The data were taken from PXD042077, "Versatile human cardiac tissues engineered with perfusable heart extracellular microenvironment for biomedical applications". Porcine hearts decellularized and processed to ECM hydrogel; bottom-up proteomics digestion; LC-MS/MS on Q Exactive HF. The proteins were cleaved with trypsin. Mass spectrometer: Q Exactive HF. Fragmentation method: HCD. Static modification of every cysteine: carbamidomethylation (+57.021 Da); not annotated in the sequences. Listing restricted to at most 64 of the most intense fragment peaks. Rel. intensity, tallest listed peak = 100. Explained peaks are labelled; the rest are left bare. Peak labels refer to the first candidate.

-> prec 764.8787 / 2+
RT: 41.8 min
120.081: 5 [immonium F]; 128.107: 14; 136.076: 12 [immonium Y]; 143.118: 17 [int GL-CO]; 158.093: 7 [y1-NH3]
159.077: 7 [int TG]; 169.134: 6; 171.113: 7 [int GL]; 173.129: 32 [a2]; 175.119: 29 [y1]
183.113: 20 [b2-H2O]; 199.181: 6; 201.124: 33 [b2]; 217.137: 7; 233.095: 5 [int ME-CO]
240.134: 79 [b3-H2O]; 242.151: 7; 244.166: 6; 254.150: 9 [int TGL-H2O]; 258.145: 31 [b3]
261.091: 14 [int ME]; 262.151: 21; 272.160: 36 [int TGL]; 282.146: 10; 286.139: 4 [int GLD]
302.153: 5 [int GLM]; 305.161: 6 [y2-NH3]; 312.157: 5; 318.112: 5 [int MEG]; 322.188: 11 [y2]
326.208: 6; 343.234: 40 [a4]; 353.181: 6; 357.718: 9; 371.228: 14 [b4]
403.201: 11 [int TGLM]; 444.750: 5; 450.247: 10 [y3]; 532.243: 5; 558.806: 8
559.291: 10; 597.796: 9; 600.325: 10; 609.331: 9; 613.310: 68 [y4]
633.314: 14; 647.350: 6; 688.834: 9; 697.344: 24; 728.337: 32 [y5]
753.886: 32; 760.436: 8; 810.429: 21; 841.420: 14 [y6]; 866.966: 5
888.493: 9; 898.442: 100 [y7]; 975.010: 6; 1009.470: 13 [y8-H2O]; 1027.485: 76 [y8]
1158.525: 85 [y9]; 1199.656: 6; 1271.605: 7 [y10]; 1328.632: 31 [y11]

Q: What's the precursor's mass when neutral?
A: M = (m/z − 1.00728) × 2 = 1527.743 Da.

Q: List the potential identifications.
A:
- VTGLMEGLDYQFR 99%